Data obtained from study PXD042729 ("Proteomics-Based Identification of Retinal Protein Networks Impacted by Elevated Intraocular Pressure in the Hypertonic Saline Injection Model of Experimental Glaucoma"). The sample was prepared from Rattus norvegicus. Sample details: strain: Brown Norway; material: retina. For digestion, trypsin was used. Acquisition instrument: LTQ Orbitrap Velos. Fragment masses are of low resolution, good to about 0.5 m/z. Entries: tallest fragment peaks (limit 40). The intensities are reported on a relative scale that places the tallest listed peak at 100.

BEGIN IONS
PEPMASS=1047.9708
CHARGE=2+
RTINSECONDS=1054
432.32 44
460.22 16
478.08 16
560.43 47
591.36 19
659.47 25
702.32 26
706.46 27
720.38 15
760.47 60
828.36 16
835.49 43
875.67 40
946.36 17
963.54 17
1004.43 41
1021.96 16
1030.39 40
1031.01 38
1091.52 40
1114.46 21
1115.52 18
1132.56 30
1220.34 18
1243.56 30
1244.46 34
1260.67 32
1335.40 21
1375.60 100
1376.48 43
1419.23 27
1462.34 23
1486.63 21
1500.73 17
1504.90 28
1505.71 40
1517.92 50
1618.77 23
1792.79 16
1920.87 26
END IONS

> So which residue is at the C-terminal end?
Arginine, R.

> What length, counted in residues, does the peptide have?
Peptide length = 18 residues.

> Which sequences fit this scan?
* (pyro)-QHTQLEDQQEDTVQEGAR: 99%

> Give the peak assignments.
432.32 [y4], 560.43 [y5], 659.47 [y6], 760.47 [y7], 875.67 [y8], 1004.43 [y9], 1132.56 [y10], 1260.67 [y11], 1375.60 [y12], 1504.90 [y13], 591.36 [b5], 720.38 [b6], 835.49 [b7], 963.54 [b8], 1091.52 [b9], 1792.79 [b15], 1920.87 [b17], 1243.56 [y11-NH3], 1486.63 [y13-H2O], 460.22 [b4-H2O], 702.32 [b6-H2O], 946.36 [b8-NH3], 1376.48 [y12 13C]

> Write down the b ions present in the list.
b5, b6, b7, b8, b9, b15 and b17.

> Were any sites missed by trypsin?
None.

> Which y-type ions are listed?
y4, y5, y6, y7, y8, y9, y10, y11, y12 and y13.